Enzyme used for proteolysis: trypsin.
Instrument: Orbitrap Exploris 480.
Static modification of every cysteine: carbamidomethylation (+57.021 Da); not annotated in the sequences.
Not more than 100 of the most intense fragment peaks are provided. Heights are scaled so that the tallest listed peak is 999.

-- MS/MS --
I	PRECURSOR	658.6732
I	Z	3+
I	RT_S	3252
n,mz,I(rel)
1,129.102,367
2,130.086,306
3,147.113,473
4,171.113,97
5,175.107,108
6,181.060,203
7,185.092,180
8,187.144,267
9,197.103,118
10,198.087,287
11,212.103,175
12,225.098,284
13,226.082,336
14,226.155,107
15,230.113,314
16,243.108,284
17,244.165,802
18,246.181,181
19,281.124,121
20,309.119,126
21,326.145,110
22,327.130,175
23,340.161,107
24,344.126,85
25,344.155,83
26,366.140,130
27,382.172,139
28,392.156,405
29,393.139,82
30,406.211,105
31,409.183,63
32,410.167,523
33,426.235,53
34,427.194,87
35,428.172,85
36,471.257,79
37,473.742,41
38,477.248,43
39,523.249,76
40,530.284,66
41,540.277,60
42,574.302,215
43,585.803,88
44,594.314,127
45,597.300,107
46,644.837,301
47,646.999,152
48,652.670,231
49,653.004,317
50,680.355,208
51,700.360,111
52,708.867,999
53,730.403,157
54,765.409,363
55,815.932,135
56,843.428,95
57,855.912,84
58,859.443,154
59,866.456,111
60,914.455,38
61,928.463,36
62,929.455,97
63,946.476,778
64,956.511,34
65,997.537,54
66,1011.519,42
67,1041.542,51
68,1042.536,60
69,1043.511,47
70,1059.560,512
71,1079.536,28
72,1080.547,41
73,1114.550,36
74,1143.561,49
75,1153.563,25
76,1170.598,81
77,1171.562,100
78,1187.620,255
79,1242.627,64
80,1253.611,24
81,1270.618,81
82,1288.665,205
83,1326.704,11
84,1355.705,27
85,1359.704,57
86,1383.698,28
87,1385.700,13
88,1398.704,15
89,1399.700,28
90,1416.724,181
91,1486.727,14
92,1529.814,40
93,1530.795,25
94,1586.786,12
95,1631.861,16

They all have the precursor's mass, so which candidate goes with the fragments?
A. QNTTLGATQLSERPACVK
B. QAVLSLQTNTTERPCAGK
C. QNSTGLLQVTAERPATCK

Answer: A (QNTTLGATQLSERPACVK). Matched fragment ions of the b and y series: 26 for A, 2 for B and 6 for C.

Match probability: 0.99
Fragment assignments: {"129.102": "y1-H2O", "130.086": "y1-NH3", "147.113": "y1", "171.113": "internal LG", "212.103": "internal TQ-H2O", "225.098": "b2-H2O", "226.082": "b2-NH3", "230.113": "internal TQ", "243.108": "b2", "246.181": "y2", "326.145": "b3-H2O", "327.130": "b3-NH3", "344.155": "b3", "406.211": "y3", "427.194": "b4-H2O", "473.742": "y8++", "477.248": "y4", "530.284": "y9++", "540.277": "b5-H2O", "574.302": "y5", "585.803": "y10-NH3++", "594.314": "y10++", "597.300": "b6-H2O", "644.837": "y11++", "652.670": "prec-H2O+++", "653.004": "prec-NH3+++", "680.355": "y12++", "700.360": "y13-NH3++", "708.867": "y13++", "730.403": "y6", "765.409": "y14++", "815.932": "y15++", "855.912": "b16-H2O++", "859.443": "y7", "866.456": "y16++", "914.455": "b17++", "928.463": "y8-H2O", "929.455": "y8-NH3", "946.476": "y8", "1011.519": "b10-NH3", "1041.542": "y9-H2O", "1042.536": "y9-NH3", "1059.560": "y9", "1170.598": "y10-NH3", "1187.620": "y10", "1288.665": "y11", "1359.704": "y12", "1398.704": "y13-H2O", "1399.700": "y13-NH3", "1416.724": "y13", "1529.814": "y14"}